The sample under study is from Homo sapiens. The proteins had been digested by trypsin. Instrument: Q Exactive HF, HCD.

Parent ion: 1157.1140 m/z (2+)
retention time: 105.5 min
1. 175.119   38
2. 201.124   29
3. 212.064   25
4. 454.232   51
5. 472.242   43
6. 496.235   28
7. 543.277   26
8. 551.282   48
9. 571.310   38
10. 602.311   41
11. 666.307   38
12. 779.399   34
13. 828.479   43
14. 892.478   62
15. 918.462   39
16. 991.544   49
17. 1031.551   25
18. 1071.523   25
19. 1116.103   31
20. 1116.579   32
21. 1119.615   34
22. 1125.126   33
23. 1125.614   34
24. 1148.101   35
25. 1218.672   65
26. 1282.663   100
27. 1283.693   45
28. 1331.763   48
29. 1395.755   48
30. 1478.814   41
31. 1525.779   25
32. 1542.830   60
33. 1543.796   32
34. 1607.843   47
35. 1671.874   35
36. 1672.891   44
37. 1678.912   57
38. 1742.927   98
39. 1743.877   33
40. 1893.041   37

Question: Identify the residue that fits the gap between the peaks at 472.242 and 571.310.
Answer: The peaks are 99.068 apart, matching valine (V) with residue mass 99.068.

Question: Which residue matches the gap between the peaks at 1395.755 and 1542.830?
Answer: The gap equals 147.075 and corresponds to phenylalanine (F), which has a residue mass of 147.068.

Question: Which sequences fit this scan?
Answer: EVKDVAEFLYQVLIDSM[Oxidation]GLK - 99%

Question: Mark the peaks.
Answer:
201.124 a2
454.232 b4-H2O
472.242 b4
551.282 y5
571.310 b5
666.307 y6
779.399 y7
892.478 y8
918.462 b8
991.544 y9
1031.551 b9
1119.615 y10
1148.101 prec-H2O 2+
1218.672 y11-CH4SO
1282.663 y11
1331.763 y12-CH4SO
1395.755 y12
1525.779 y13-NH3
1542.830 y13
1671.874 y14
1672.891 y14 isotope
1678.912 y15-CH4SO
1742.927 y15

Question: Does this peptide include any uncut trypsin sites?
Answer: 1, on the C-terminal side of K3.

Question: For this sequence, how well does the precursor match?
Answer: m/z (calc) = 1157.1060; error = +6.9 ppm.

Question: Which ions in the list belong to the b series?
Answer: b4, b5, b8 and b9.